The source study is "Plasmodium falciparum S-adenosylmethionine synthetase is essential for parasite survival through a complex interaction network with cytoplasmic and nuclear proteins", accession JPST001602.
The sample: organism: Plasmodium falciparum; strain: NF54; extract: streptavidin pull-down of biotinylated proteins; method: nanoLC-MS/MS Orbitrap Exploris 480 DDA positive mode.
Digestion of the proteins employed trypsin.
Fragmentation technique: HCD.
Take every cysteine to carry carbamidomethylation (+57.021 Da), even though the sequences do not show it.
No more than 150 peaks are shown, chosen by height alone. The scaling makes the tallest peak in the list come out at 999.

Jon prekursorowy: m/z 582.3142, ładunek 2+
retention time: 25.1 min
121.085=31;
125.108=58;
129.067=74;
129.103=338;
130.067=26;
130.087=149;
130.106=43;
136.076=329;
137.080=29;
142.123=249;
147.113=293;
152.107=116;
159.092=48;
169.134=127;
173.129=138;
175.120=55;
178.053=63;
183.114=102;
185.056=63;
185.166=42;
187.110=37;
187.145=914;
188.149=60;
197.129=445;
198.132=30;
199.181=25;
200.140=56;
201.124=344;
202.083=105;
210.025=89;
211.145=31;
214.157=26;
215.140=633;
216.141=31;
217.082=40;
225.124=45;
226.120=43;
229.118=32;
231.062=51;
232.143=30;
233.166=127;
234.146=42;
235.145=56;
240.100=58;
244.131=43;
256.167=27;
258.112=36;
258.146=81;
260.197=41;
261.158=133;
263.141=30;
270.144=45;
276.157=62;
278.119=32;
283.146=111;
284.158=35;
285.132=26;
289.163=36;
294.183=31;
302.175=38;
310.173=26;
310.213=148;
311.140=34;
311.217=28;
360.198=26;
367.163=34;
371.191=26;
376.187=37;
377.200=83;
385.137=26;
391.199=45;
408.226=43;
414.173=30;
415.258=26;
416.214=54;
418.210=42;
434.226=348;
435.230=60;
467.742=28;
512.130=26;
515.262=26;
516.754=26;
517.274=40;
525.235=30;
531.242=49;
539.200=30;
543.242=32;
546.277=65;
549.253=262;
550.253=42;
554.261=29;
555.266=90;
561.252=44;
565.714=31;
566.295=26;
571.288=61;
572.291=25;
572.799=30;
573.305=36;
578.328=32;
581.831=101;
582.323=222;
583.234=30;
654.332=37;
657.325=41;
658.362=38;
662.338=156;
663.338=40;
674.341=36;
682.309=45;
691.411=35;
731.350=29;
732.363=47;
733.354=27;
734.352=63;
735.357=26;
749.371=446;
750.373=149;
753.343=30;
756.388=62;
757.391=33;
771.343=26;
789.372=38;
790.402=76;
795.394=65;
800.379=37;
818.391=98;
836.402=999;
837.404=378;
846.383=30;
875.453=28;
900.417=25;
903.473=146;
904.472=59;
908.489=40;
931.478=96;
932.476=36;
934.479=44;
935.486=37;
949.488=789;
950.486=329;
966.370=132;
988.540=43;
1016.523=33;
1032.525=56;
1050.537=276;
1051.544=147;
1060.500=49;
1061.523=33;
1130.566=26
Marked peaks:
* 147.113 = y1+ +K
* 276.157 = y2+ +E
* 377.200 = y3+ +T
* 434.226 = y4+ +G
* 549.253 = y5+ +D
* 662.338 = y6+ +I
* 749.371 = y7+ +S
* 836.402 = y8+ +S
* 949.488 = y9+ +L
* 1050.537 = y10+ +T
* 215.140 = b2+ +LT
* 415.258 = b4+ +LS
* 129.103 = y1-H2O+
* 130.087 = y1-NH3+
* 258.146 = y2-H2O+
* 416.214 = y4-H2O+
* 531.242 = y5-H2O+
* 818.391 = y8-H2O+
* 931.478 = y9-H2O+
* 1032.525 = y10-H2O+
* 197.129 = b2-H2O+
* 310.213 = b3-H2O+
* 187.145 = a2+
* 573.305 = parent-H2O++
* 173.129 = int. LS-CO
* 183.114 = int. LS-H2O
* 201.124 = int. LS
* 229.118 = int. ID
* 130.106 = y1-H2O+ M+1
* 188.149 = a2+ M+1
* 198.132 = b2-H2O+ M+1
* 216.141 = b2+ M+1
* 311.217 = b3-H2O+ M+1
* 435.230 = y4+ M+1
* 550.253 = y5+ M+1
* 663.338 = y6+ M+1
* 750.373 = y7+ M+1
* 837.404 = y8+ M+1
* 932.476 = y9-H2O+ M+1
* 950.486 = y9+ M+1
* 1051.544 = y10+ M+1
Sequences that fit:
* LTLSSIDGTEK | near certain, 99%
Modified residues: none | Chemical formula: C49H86N12O20 | Mass error: +4.9 ppm | Share of listed intensity explained: 61% | Backbone bonds with an ion: 10 of 10 | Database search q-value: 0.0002